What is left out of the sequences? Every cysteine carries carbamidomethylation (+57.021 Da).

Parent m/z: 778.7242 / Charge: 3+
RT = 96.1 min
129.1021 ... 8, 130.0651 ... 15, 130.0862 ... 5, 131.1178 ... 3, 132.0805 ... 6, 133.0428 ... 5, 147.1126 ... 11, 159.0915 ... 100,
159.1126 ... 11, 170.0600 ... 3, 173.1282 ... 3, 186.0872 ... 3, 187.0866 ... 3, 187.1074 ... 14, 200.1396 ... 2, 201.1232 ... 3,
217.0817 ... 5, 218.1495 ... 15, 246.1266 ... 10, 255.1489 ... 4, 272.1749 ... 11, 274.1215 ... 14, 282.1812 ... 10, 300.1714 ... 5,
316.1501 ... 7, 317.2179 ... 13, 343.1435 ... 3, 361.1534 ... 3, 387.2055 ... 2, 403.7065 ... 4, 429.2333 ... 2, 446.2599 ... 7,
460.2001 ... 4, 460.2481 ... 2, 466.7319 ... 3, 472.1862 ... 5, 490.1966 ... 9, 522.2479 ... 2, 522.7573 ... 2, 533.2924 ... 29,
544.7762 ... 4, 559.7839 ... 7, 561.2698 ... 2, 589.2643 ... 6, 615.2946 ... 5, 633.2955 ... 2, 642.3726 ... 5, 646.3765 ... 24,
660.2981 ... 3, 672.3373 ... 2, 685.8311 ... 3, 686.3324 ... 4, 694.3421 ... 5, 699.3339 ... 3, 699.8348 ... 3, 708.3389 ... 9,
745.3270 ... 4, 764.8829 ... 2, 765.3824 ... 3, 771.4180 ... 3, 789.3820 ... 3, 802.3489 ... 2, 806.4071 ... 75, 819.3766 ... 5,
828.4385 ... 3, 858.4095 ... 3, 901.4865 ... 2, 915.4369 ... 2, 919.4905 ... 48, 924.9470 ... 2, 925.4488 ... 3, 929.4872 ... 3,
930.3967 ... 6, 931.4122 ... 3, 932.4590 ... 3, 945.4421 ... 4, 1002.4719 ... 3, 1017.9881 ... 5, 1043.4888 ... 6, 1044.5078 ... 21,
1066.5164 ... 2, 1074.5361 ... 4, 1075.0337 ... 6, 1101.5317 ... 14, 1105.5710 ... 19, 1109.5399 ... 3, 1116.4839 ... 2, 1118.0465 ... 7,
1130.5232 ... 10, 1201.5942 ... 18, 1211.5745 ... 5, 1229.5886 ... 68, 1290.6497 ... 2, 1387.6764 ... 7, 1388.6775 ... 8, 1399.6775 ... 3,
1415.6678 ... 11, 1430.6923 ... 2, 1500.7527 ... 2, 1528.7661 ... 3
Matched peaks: {"159.0915": "imm. W", "806.4071": "y7", "1229.5886": "b11", "919.4905": "y8", "533.2924": "y5", "646.3765": "y6", "1044.5078": "b9", "1105.5710": "y9", "1201.5942": "a11", "218.1495": "y2", "1101.5317": "b10", "187.1074": "b2", "274.1215": "LC internal", "317.2179": "y3", "159.1126": "y3(2+)", "272.1749": "LW-28 internal", "1415.6678": "b12", "147.1126": "y1", "246.1266": "LC-28 internal", "282.1812": "b3-18", "708.3389": "b12(2+)", "490.1966": "CISE internal", "129.1021": "y1-18", "1388.6775": "y12-18 M+1", "1118.0465": "y19(2+)", "446.2599": "y4", "1387.6764": "y12-18", "316.1501": "SEV internal", "1075.0337": "y18(2+) M+1", "300.1714": "LW internal", "133.0428": "imm. C(cam)", "130.0862": "y1-17", "694.3421": "y12-18(2+)", "1211.5745": "b11-18", "1017.9881": "y17(2+)", "615.2946": "b11(2+)", "217.0817": "TD internal", "642.3726": "b5", "460.2001": "WLC internal", "1074.5361": "y18(2+)", "544.7762": "y9-17(2+)", "403.7065": "y7(2+)", "361.1534": "CIS internal", "765.3824": "b13(2+) M+1", "1528.7661": "b13", "929.4872": "b8", "789.3820": "y7-17", "925.4488": "y16(2+) M+1", "343.1435": "CIS-18 internal", "699.8348": "b12-18(2+) M+1", "699.3339": "b12-18(2+)", "771.4180": "b6", "828.4385": "b7", "201.1232": "y2-17", "1109.5399": "y19-17(2+)", "186.0872": "GQ internal", "460.2481": "y8(2+)", "387.2055": "SLW internal", "1290.6497": "y11", "764.8829": "b13(2+)", "1500.7527": "a13", "924.9470": "y16(2+)", "200.1396": "y2-18", "429.2333": "y4-17", "901.4865": "y8-18", "522.7573": "b9(2+)"}
Putative peptide: VSLWREGTDGQWLCISEVAK (confidence 0.99)
Mods: only the fixed ones | Formula: C103H160N28O32S | Mass error: +1.4 ppm | Share of listed intensity explained: 84% | Source protein: Protein SEC13 homolog (LOC113505023, A0A7E5WRE9) | Residues: 282-301 | Organism: Trichoplusia ni

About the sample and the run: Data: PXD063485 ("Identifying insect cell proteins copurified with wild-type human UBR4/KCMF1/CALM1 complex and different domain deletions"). Taxonomy: Trichoplusia ni. Proteins were proteolysed with trypsin. For these measurements the instrument was Orbitrap Exploris 480 and fragmentation was done by HCD.